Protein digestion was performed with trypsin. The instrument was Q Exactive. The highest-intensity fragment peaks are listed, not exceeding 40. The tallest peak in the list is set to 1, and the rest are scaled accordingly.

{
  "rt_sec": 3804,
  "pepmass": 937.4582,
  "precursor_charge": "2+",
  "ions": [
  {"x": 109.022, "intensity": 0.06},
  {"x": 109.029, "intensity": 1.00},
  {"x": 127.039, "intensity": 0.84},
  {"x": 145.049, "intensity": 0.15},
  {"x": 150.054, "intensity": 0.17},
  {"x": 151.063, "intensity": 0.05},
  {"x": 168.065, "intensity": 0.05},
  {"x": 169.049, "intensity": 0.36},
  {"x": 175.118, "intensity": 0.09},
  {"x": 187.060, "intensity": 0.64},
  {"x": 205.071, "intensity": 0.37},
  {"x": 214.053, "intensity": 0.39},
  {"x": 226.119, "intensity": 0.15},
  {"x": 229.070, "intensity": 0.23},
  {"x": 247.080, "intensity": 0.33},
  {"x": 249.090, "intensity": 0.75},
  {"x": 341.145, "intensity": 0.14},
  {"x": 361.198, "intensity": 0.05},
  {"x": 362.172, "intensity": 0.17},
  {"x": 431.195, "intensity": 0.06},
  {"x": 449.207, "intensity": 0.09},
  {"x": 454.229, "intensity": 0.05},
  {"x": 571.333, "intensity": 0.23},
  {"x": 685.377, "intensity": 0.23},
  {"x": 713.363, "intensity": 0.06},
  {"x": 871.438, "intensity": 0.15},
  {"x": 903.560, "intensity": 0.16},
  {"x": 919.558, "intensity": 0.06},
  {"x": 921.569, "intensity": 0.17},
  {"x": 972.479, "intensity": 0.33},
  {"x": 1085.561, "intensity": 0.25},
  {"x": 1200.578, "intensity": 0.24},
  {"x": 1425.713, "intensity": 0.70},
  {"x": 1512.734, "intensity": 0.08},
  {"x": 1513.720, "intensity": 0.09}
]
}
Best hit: TM(ox)LSPQDLTGENPLWR (prob. 99%)
Molecular formula: C81H128N22O27S | Calculated monoisotopic mass: 1872.9040 Da | Precursor mass error: -1.1 ppm | Matched intensity: 42% | Precursor neutral mass: 1872.902 Da | Order taken from the database: T1-M2, P5-Q6, G10-E11, P13-L14
Assigned peaks:
175.118 y1
249.090 b2
341.145 int(PQD)
361.198 y2
362.172 b3
431.195 b4-H2O
449.207 b4
454.229 int(PQDL)
571.333 y4
685.377 y5
713.363 y12(2+)
871.438 y7
972.479 y8
1085.561 y9
1200.578 y10
1425.713 y12
1512.734 y13
1513.720 b14